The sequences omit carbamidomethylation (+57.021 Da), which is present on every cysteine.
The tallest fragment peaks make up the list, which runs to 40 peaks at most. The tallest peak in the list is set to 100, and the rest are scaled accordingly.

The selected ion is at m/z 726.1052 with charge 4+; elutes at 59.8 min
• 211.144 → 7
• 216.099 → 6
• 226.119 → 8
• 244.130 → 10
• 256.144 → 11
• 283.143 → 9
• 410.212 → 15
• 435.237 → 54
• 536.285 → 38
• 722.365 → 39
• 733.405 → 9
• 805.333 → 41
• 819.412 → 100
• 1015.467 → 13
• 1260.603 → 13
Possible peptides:
* SGAWCKDPLQAADKIYFMPWTPYR - 0.90
PTMs: only the fixed ones | Theoretical neutral mass: 2900.3778 Da | Precursor error: +4.8 ppm | Share of listed intensity explained: 90% | Cleavages seen: 8 of 23 | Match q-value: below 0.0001 | Species: Mus musculus | Neutral mass: 2900.392 Da | Residues the ladder does not order: S1-A3, W4-D7, P8-L9, Q10-I15, Y16-M18, P22-R24
Peaks accounted for: y3 (435.237) | y4 (536.285) | y5 (722.365) | y6 (819.412) | y6^2 (410.212) | y9 (1260.603) | b3 (216.099) | b7 (805.333) | b9 (1015.467) | int PL (211.144) | int KD (244.130)

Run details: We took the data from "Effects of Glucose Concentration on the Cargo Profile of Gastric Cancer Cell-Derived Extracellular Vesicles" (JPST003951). Sample organism: Mus musculus. The sample: strain: GAN-KP gastric cancer cells; material: extracellular vesicles from conditioned medium. Proteins were digested with trypsin. Mass spectrometer: Q Exactive.